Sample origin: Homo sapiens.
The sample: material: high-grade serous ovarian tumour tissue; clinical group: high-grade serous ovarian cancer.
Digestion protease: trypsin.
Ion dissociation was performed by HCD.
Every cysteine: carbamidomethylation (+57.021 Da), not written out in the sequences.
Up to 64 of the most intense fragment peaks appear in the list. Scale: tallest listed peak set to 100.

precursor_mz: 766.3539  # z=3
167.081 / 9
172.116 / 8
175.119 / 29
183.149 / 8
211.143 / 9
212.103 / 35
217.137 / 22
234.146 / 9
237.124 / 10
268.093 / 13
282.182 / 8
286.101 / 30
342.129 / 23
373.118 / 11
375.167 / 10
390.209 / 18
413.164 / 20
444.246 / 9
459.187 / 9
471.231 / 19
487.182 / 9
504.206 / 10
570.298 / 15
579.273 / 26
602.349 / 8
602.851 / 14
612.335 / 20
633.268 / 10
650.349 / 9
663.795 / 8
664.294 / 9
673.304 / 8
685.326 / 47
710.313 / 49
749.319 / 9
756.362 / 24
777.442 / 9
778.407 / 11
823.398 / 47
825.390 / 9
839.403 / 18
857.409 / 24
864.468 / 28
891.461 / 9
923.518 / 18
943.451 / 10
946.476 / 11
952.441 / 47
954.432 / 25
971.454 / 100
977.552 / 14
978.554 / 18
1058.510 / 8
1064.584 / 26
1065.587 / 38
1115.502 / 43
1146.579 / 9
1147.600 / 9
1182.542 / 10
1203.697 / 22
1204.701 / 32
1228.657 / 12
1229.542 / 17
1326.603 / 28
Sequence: RAQDVDATNPNYEIMCMIR (prob. 99%)
Elemental formula: C94H153N29O32S3; Theoretical neutral mass: 2296.0399 Da; Precursor mass error: +0.0 ppm; Explained intensity: 52%; Cleavages seen: 13 of 18; Taxon: Homo sapiens
Ion assignments:
167.081 / 9 ?
172.116 / 8 ?
175.119 / 29 y1
183.149 / 8 ?
211.143 / 9 ?
212.103 / 35 internal-NP
217.137 / 22 ?
234.146 / 9 ?
237.124 / 10 ?
268.093 / 13 ?
282.182 / 8 ?
286.101 / 30 ?
342.129 / 23 ?
373.118 / 11 ?
375.167 / 10 internal-PNY
390.209 / 18 ?
413.164 / 20 ?
444.246 / 9 ?
459.187 / 9 ?
471.231 / 19 b4
487.182 / 9 ?
504.206 / 10 internal-PNYE
570.298 / 15 b5
579.273 / 26 y4
602.349 / 8 ?
602.851 / 14 ?
612.335 / 20 ?
633.268 / 10 ?
650.349 / 9 ?
663.795 / 8 ?
664.294 / 9 ?
673.304 / 8 b12 2+
685.326 / 47 b6
710.313 / 49 y5
749.319 / 9 ?
756.362 / 24 b7
777.442 / 9 ?
778.407 / 11 ?
823.398 / 47 y6
825.390 / 9 ?
839.403 / 18 b8-H2O
857.409 / 24 b8
864.468 / 28 ?
891.461 / 9 ?
923.518 / 18 ?
943.451 / 10 a9
946.476 / 11 ?
952.441 / 47 y7
954.432 / 25 b9-NH3
971.454 / 100 b9
977.552 / 14 ?
978.554 / 18 ?
1058.510 / 8 ?
1064.584 / 26 ?
1065.587 / 38 ?
1115.502 / 43 y8
1146.579 / 9 ?
1147.600 / 9 ?
1182.542 / 10 b11
1203.697 / 22 ?
1204.701 / 32 ?
1228.657 / 12 ?
1229.542 / 17 y9
1326.603 / 28 y10